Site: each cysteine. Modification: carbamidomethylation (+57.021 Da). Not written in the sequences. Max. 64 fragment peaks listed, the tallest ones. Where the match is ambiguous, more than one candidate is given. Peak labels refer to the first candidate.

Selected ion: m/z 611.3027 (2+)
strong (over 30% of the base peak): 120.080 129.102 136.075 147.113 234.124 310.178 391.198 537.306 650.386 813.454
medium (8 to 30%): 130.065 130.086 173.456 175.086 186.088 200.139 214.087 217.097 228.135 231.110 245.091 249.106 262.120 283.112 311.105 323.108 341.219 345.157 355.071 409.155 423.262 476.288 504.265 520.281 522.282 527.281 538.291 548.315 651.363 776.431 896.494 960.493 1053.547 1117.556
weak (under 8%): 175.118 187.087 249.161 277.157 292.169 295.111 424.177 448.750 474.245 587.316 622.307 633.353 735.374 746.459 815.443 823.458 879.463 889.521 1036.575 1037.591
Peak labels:
147.113 y1
310.178 y2
423.262 y3
537.306 y4
650.386 y5
813.454 y6
960.493 y7
262.120 b2
409.155 b3
129.102 y1-H2O
130.086 y1-NH3
292.169 y2-H2O
520.281 y4-NH3
896.494 y7-CH4SO
245.091 b2-NH3
345.157 b3-CH4SO
234.124 a2
200.139 int LN-CO
228.135 int LN
249.161 int YL-CO
277.157 int YL
283.112 int M(ox)Y-CO
295.111 int FM(ox)
311.105 int M(ox)Y
341.219 int LNL
391.198 int YLN
120.080 F immonium
136.075 Y immonium
Assignment: NFM(ox)YLNLYK
ID confidence: almost certain
Formula: C58H84N12O15S | Calculated monoisotopic mass: 1220.5900 Da | Mass error: +0.7 ppm | Taxon: Fusobacterium nucleatum | Observed mass: 1220.591 Da | Residues whose order the peaks leave open: N1-F2

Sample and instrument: The sample originates from Fusobacterium nucleatum subsp. nucleatum ATCC 23726. The sample: strain: ATCC 23726. Digestion protease: trypsin. Instrument and fragmentation method: Orbitrap Fusion, HCD.